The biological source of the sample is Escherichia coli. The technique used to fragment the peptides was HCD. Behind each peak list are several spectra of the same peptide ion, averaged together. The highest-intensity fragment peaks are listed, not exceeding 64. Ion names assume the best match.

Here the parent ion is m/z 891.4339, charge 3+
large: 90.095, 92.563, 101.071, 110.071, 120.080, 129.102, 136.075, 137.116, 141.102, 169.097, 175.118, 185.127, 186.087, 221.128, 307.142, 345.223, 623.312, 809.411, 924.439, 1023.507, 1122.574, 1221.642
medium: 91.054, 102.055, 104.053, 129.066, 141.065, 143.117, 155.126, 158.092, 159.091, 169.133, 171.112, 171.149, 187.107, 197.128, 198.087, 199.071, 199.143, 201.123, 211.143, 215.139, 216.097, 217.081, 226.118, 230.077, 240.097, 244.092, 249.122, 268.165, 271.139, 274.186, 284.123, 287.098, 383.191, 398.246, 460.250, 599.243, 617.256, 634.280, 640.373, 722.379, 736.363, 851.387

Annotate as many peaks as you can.
101.071 = imm Q; 102.055 = imm E; 120.080 = imm F; 136.075 = imm Y; 143.117 = int AV-28; 158.092 = y1-17; 169.097 = int SV-18; 171.112 = int AV; 171.149 = int VV-28; 175.118 = y1; 187.107 = int SV; 198.087 = int QS-18; 199.071 = int SE-18; 199.143 = int VV; 216.097 = int QS; 217.081 = int SE; 221.128 = a2; 230.077 = int DN; 249.122 = b2; 271.139 = int NGV; 274.186 = y2; 287.098 = int DNG; 345.223 = y3; 460.250 = y4; 617.256 = b6-17; 623.312 = y5; 634.280 = b6; 722.379 = y6; 809.411 = y7; 924.439 = y8; 1023.507 = y9; 1122.574 = y10; 1221.642 = y11

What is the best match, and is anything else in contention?
#1 TFDNGVICASEQSVVVVDSVYDAVR (very strong, 99%)

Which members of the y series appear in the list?
y1, y2, y3, y4, y5, y6, y7, y8, y9, y10 and y11.